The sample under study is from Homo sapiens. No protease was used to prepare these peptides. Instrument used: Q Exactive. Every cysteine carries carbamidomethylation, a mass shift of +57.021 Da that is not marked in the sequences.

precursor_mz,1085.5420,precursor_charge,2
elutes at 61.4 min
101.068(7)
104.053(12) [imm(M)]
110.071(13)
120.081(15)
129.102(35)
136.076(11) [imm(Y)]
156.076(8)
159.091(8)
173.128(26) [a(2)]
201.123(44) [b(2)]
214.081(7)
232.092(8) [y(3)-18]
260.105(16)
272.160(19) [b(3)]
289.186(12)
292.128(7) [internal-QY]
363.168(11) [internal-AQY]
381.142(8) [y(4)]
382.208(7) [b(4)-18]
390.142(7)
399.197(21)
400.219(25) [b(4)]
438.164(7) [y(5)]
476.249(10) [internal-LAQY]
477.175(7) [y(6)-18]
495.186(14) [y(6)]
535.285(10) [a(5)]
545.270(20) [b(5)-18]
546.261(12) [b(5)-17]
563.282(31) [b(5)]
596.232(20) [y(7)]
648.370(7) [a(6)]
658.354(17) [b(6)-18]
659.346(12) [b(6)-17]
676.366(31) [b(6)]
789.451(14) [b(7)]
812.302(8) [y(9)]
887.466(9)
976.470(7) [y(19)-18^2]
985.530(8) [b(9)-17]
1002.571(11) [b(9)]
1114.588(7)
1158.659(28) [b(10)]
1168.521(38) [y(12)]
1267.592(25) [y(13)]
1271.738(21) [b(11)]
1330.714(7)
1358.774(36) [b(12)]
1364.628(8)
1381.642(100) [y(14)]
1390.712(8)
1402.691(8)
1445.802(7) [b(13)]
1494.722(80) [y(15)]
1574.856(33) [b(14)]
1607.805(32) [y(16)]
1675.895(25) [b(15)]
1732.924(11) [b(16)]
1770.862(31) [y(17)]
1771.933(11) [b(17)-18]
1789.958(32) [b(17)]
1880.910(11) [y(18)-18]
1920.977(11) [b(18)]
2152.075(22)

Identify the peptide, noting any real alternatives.
SLAQYLINVRLSSETGGMGSS [firm]

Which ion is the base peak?
m/z 1381.642, ion y(14), the last 14 residues (NVRLSSETGGMGSS), charge 1+.

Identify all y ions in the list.
y4, y5, y6, y7, y9, y12, y13, y14, y15, y16 and y17.

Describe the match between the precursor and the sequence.
Theoretical m/z 1085.5441; mass error -1.9 ppm.

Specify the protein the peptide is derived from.
Poly(rC)-binding protein 2 (PCBP2, Q15366), residues 345 to 365.